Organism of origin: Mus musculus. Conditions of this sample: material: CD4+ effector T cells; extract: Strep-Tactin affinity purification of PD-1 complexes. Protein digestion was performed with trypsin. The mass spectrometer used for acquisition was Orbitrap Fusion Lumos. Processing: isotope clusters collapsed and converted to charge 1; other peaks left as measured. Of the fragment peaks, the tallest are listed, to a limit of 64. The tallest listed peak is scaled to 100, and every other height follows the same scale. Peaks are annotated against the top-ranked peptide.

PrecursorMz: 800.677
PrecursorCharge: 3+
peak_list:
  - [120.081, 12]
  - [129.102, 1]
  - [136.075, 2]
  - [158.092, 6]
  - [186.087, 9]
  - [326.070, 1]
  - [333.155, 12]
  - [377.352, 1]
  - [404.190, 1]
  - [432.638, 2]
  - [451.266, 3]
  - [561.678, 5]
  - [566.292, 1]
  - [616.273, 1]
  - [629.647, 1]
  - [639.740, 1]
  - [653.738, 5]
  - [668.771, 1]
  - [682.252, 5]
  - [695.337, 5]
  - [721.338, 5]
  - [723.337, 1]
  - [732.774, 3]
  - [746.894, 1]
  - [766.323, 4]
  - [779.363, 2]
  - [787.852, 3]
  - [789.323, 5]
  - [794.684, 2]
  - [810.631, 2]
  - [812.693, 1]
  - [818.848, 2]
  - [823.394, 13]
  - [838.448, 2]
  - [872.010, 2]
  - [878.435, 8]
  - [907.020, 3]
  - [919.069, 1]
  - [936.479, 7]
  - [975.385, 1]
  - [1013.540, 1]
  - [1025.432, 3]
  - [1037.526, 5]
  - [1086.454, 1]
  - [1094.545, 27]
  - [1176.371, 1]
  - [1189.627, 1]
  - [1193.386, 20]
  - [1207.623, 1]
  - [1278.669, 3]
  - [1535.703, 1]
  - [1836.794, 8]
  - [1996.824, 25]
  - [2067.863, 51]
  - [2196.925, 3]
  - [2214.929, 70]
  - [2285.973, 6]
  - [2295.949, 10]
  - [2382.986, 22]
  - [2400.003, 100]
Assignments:
451.27 y3 +YLR
566.29 y4 +D
695.34 y5 +E
823.39 y6 +Q
936.48 y7 +I
1037.53 y8 +T
1094.55 y9 +G
1207.62 y10 +I
1278.67 y11 +A
723.34 y12^2 +E[+37.9469]
787.85 y13^2 +E
1836.79 y15 +FD
1996.82 y16 +C[+57.0215]
2067.86 y17 +A
2214.93 y18 +F
2285.97 y19 +A
186.09 b2 +NA
333.16 b3 +F
404.19 b4 +A
1193.39 b10
1189.63 y10-18
1025.43 y17-18^2
2196.93 y18-18
158.09 a2
2400.00 precursor
120.08 F immonium
136.08 Y immonium
Leading candidate: NAFAC[+57.0215]FDEEAIGTIQEDYLR plus a calcium ion in place of two protons (+37.947 Da), site not determined - 90%
Measured neutral mass: 2399.009 Da